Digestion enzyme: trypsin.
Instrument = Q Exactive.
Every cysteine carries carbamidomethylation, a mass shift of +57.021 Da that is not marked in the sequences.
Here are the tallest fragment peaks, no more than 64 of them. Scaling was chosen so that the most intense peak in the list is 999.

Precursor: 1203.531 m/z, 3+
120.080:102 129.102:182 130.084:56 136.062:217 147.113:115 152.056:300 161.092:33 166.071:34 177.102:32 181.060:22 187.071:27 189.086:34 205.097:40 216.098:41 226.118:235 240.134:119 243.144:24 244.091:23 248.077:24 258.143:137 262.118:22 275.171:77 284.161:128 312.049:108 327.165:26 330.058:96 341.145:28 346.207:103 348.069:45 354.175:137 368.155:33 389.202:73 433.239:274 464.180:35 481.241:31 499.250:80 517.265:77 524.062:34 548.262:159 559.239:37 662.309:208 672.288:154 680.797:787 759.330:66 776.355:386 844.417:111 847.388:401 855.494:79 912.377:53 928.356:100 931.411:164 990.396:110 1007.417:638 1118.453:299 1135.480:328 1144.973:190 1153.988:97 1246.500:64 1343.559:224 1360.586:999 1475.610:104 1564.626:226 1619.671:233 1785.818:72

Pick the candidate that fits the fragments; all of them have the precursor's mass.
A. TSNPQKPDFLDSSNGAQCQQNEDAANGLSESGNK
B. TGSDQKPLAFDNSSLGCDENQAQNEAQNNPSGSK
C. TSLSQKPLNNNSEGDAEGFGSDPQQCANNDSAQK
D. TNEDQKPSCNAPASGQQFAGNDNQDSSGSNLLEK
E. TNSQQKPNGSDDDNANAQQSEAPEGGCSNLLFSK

C

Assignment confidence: near certain, 99%
Peak labels:
147.113 y1
275.171 y2
346.207 y3
433.239 y4
548.262 y5
662.309 y6
776.355 y7
847.388 y8
1007.417 y9
1135.480 y10
1360.586 y12
680.797 y12²⁺
1475.610 y13
1619.671 y15
912.377 y17²⁺
189.086 b2
389.202 b4
517.265 b5
855.494 b8
1785.818 b17
129.102 y1-H2O
130.084 y1-NH3
258.143 y2-NH3
759.330 y7-NH3
990.396 y9-NH3
1118.453 y10-NH3
559.239 y10-H2O²⁺
1246.500 y11-NH3
1343.559 y12-NH3
672.288 y12-NH3²⁺
284.161 b3-H2O
499.250 b5-H2O
161.092 a2
177.102 internal GF-CO
187.071 internal EG
205.097 internal GF
216.098 internal SQ
226.118 internal PQ
244.091 internal GDA
262.118 internal GFG
341.145 internal DPQ
354.175 internal PQQ
120.080 immonium F